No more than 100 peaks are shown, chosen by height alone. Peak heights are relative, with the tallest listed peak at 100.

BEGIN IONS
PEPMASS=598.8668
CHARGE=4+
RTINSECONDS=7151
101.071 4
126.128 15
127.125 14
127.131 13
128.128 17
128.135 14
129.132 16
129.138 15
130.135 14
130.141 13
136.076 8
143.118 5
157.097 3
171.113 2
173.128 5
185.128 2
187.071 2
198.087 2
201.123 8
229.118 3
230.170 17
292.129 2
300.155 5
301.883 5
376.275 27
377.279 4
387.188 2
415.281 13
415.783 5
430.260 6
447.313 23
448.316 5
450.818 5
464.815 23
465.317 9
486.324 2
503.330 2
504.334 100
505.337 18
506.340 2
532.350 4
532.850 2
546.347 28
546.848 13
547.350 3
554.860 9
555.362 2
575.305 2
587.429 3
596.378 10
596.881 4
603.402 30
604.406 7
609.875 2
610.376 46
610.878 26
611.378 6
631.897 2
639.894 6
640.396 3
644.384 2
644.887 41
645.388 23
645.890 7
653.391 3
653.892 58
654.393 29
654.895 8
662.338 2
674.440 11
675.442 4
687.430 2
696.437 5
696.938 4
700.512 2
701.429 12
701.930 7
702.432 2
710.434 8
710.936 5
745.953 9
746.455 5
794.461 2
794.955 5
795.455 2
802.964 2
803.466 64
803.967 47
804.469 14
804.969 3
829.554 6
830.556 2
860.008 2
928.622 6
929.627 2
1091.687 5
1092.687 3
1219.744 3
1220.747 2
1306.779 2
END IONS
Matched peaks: Q immonium 101.07, reporter 126.13, reporter 127.13, reporter 127.13, reporter 128.13, reporter 128.14, reporter 129.13, reporter 129.14, reporter 130.14, reporter 130.14, Y immonium 136.08, int. AV-CO 143.12, int. VG 157.10, int. AV 171.11, int. SI-CO 173.13, int. IA 185.13, int. AD 187.07, int. SI 201.12, int. EV 229.12, whole tag 230.17, int. YQ 292.13, int. IAD 300.16, y1 376.28, y1 iso1 377.28, int. SIAD 387.19, b3²⁺ 415.28, b3²⁺ iso1 415.78, y2 447.31, y2 iso1 448.32, b4²⁺ 464.82, b4²⁺ iso1 465.32, y3-H2O 486.32, y3 504.33, y3 iso1 505.34, y3 iso2 506.34, b5²⁺ 546.35, b5²⁺ iso1 546.85, b5²⁺ iso2 547.35, b1 587.43, y4 603.40, y4 iso1 604.41, b6²⁺ 610.38, b6²⁺ iso1 610.88, b6²⁺ iso2 611.38, b7-H2O²⁺ 644.89, b7-H2O²⁺ iso1 645.39, b7-H2O²⁺ iso2 645.89, b7²⁺ 653.89, b7²⁺ iso1 654.39, b7²⁺ iso2 654.90, y5 674.44, y5 iso1 675.44, b2 700.51, b8-H2O²⁺ 701.43, b8-H2O²⁺ iso1 701.93, b8-H2O²⁺ iso2 702.43, b8²⁺ 710.43, b8²⁺ iso1 710.94, b9²⁺ 745.95, b9²⁺ iso1 746.46, b10-H2O²⁺ 794.46, b10-NH3²⁺ 794.96, b10-NH3²⁺ iso1 795.46, b10²⁺ 803.47, b10²⁺ iso1 803.97, b10²⁺ iso2 804.47, b10²⁺ iso3 804.97, b3 829.55, b3 iso1 830.56, b11²⁺ 860.01, b4 928.62, b4 iso1 929.63, b5 1091.69, b5 iso1 1092.69, b6 1219.74, b6 iso1 1220.75, b7 1306.78
ID: (+229.16)-K(+229.16)LEVYQSIADLAVGAK(+229.16)
P(correct): 0.99
Mods: a TMT 6/10/11-plex tag on the N-terminus, a TMT 6/10/11-plex tag on K1 and a TMT 6/10/11-plex tag on K16
Elemental formula: C101[13C]12H189N22[15N]3O30
Theoretical neutral mass: 2391.4346 Da
Precursor mass error: +1.5 ppm
Bonds covered: 15 of 15
Protein: Myosin-binding protein C, cardiac-type (Mybpc3, O70468)
Measured neutral mass: 2391.438 Da

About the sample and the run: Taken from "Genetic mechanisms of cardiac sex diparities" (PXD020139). Species: Mus musculus. Sample details: material: heart; mixed conditions: sexes and strains or genotypes in one TMT set; fraction: 3. Proteolysis was carried out with trypsin. Which instrument and fragmentation? Q Exactive HF and HCD.